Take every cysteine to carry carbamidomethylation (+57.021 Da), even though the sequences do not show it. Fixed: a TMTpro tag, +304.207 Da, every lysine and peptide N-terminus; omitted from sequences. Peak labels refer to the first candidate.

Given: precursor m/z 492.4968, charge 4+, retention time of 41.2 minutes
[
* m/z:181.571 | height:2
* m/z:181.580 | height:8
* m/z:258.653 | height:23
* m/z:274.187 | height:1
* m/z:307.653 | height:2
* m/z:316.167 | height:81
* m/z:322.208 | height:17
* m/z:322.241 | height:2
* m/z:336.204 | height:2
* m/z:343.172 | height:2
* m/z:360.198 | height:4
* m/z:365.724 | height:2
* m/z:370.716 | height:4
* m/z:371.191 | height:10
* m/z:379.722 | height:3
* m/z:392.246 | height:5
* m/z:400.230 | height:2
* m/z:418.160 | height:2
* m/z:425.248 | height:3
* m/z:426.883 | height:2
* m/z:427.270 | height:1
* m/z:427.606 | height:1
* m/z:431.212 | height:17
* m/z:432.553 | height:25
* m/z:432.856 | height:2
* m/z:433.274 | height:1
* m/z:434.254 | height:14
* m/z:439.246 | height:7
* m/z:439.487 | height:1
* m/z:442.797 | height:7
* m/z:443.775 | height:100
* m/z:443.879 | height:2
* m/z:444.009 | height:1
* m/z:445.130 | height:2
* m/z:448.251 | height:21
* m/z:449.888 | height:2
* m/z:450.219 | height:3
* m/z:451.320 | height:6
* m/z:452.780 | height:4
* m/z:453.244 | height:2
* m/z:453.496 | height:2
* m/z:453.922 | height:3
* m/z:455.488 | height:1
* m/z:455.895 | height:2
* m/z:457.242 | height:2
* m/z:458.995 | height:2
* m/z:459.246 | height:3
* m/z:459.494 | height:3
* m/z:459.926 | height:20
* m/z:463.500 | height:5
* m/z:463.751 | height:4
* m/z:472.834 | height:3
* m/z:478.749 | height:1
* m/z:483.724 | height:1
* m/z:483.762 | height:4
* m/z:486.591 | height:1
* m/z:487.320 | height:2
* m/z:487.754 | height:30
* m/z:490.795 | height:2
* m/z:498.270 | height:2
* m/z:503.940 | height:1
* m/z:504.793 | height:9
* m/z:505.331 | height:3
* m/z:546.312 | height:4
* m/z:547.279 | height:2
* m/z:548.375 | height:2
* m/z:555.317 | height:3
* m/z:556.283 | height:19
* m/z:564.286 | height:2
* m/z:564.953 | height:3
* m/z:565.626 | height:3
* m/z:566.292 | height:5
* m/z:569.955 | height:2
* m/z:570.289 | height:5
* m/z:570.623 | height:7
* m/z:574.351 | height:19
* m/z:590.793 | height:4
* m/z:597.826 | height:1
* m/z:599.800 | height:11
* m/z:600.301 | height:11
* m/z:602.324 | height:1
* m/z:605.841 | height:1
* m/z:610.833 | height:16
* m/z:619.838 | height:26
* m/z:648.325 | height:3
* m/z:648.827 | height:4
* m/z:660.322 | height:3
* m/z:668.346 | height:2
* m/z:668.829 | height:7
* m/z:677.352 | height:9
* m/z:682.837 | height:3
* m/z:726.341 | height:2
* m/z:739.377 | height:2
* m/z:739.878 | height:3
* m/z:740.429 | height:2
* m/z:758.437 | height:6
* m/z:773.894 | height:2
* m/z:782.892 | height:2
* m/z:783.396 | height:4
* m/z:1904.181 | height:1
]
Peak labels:
m/z 258.653: y4^2
m/z 307.653: y5-NH3^2
m/z 316.167: y5^2
m/z 343.172: y3-NH3
m/z 360.198: y3
m/z 371.191: y9^3
m/z 392.246: b1
m/z 431.212: y7^2
m/z 432.553: y11^3
m/z 448.251: b6-H3PO4^2
m/z 478.749: y8-H2O^2
m/z 487.320: b2-H2O
m/z 487.754: y8^2
m/z 504.793: b7-H3PO4^2
m/z 505.331: b2
m/z 547.279: y9-H2O^2
m/z 555.317: b8-H3PO4^2
m/z 556.283: y9^2
m/z 574.351: b3-H3PO4
m/z 590.793: y10-H2O^2
m/z 599.800: y10^2
m/z 600.301: y10^2 M+1
m/z 619.838: b9-H3PO4^2
m/z 648.325: y11^2
m/z 648.827: y11^2 M+1
m/z 668.829: b9^2
m/z 677.352: b10-H3PO4^2
m/z 682.837: y12-H3PO4^2
m/z 726.341: b10^2
m/z 739.377: y13-H3PO4^2
m/z 739.878: y13-H3PO4^2 M+1
m/z 758.437: b5-H3PO4
Ranking:
  SLS[Phospho]PSHLTEDRQGR (confidence 99%)
Modified residues: phosphorylation on S3
Formula: C72[13C]7H133N24[15N]2O30P
Monoisotopic mass: 1965.9594 Da
Precursor error: -0.7 ppm
Cleavages seen: 10 of 13
Protein: Zinc finger CCCH domain-containing protein 13 (Zc3h13, E9Q784)
Residues whose order the peaks leave open: T8-E9, Q12-R14

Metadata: The biological material was derived from Mus musculus. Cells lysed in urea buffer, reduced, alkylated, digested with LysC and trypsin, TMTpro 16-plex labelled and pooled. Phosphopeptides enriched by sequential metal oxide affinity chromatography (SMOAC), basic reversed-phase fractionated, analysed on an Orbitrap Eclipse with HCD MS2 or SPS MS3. The sample: material: bone marrow-derived macrophages. Protein digestion was performed with trypsin. Which instrument and fragmentation? Orbitrap Eclipse and CID.